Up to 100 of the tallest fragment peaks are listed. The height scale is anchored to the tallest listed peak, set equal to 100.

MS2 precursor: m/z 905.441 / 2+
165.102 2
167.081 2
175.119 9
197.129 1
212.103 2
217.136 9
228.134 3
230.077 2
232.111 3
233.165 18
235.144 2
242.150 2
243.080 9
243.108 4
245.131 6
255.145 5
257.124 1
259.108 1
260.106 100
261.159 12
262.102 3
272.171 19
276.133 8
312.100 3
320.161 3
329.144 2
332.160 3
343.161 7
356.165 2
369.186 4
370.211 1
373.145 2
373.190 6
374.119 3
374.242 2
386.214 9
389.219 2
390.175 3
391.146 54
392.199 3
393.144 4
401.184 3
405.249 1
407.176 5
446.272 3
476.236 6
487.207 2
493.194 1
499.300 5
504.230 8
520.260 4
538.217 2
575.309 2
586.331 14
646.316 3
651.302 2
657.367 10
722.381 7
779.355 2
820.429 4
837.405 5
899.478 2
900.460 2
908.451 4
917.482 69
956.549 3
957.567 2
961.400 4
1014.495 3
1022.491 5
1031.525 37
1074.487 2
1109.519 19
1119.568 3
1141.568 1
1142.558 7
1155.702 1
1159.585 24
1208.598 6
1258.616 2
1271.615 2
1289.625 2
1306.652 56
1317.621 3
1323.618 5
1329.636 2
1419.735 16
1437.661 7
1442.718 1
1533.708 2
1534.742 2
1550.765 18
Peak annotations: y1 175.119, y2 272.171, y3 386.214, y4 499.300, y5 586.331, y6 657.367, y7 820.429, y8 917.482, y9 1031.525, y10 1159.585, y11 1306.652, y12 1419.735, y13 1550.765, b2 260.106, b3 391.146, b4 504.230, b5 651.302, b6 779.355, y2-NH3 255.145, y3-NH3 369.186, y8-H2O 899.478, y8-NH3 900.460, y9-NH3 1014.495, y10-H2O 1141.568, y10-NH3 1142.558, y11-NH3 1289.625, b2-NH3 243.080, b3-NH3 374.119, b4-NH3 487.207, a2 232.111, a4 476.236, int. NP 212.103, int. MI-CO 217.136, int. LN 228.134, int. IF-CO 233.165, int. QN 243.108, int. MI 245.131, int. IF 261.159, int. FQ 276.133, int. PYA 332.160, int. QMI 373.190, int. IFQ 389.219, int. FQN 390.175, int. MIF 392.199, int. QMIF 520.260, int. PYASLN 646.316
ID: MQMIFQNPYASLNPR
ID confidence: 0.99
Next best: n/a
Mods: none
Formula: C80H124N22O22S2
Explained intensity: 80%
Bond coverage: 13 of 14
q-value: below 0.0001
Protein match: Oligopeptide/dipeptide ABC transporter, ATP-binding protein (SPO3778, Q5LLY7)
Residues: 109-123
Protein's organism: Ruegeria pomeroyi

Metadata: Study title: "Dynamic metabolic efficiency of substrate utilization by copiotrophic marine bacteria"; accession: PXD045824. Species listed for the study: Alteromonas macleodii and Ruegeria pomeroyi DSS-3. Proteolytic enzyme: trypsin. Run on Orbitrap Fusion.